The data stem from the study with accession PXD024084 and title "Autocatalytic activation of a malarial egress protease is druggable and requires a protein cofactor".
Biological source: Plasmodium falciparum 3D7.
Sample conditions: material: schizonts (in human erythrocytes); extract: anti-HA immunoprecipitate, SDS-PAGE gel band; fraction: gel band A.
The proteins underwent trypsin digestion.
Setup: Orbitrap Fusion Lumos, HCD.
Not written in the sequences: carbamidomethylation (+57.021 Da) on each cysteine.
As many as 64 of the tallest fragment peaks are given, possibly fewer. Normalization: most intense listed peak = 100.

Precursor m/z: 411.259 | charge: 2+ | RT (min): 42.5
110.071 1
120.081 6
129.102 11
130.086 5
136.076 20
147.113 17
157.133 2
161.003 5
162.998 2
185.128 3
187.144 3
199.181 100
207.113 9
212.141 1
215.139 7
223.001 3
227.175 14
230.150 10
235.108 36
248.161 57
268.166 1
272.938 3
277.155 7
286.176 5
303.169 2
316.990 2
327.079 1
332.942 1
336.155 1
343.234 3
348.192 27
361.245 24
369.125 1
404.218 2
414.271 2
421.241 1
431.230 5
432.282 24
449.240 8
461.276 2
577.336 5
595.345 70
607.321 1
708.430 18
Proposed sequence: LIYALTK
Confidence in the match: 98%
Runners-up: -
Elemental formula: C40H68N8O10 | Intensity explained: 93% | Backbone bonds with an ion: 6 of 6 | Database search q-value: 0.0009 | Protein: Serine-repeat antigen protein 6 (SERA6, Q9TY96) | Position in protein: 203-209 | Protein's organism: Plasmodium falciparum | Cleavage: one end was not made by the enzyme
Peak assignments: 129.10 = y1-H2O | 130.09 = y1-NH3 | 136.08 = Imm-Y | 147.11 = y1 | 157.13 = AL-CO internal | 185.13 = AL internal | 187.14 = LT-CO internal | 199.18 = a2 | 207.11 = YA-CO internal | 215.14 = LT internal | 227.18 = b2 | 230.15 = y2-H2O | 235.11 = YA internal | 248.16 = y2 | 268.17 = ALT-H2O internal | 277.16 = IY internal | 286.18 = ALT internal | 343.23 = y3-H2O | 348.19 = IYA internal | 361.25 = y3 | 414.27 = y4-H2O | 432.28 = y4 | 449.24 = YALT internal | 461.28 = b4 | 577.34 = y5-H2O | 595.35 = y5 | 708.43 = y6